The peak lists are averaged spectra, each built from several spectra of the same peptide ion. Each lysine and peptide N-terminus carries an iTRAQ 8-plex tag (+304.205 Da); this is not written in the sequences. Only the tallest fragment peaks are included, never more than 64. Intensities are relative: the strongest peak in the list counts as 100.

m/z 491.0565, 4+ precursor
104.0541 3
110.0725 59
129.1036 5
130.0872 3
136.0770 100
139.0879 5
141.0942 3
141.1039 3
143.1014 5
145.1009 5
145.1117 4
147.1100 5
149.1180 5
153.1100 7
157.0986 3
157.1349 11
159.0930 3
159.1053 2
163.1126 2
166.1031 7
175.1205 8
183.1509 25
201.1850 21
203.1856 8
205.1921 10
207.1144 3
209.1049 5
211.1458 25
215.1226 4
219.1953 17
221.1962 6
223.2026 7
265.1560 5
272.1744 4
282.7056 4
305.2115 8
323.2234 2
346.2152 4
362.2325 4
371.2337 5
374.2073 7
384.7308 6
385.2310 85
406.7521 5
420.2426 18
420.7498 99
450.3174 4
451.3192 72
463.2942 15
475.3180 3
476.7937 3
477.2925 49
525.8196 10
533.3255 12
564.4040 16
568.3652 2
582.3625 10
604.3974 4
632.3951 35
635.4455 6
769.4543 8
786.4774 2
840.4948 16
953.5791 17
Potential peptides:
1. DLVHAIPLYAIK - 99%
Modifications: only the fixed ones | Elemental formula: C79[13C]14H153N21[15N]2O22 | Monoisotopic mass: 1960.1971 Da | Explained intensity: 75% | Cleavages seen: 11 of 11 | Protein match: Aconitate hydratase B (acnB, P36683) | Position in protein: 548-559
Fragment assignments: 110.07 H immonium, 136.08 Y immonium, 183.15 IP-CO internal, 209.10 HA internal, 211.15 IP internal, 282.71 y2 2+, 305.21 whole tag, 374.21 PLY internal, 385.23 b4 2+, 420.24 b1, 420.75 b5 2+, 451.32 y1, 477.29 b6 2+, 525.82 b7 2+, 533.33 b2, 564.40 y2, 582.36 b8 2+, 604.40 a3, 632.40 b3, 635.45 y3, 769.45 b4, 840.49 b5, 953.58 b6

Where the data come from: The sample was sourced from Escherichia coli. The experiment used HCD for fragmentation.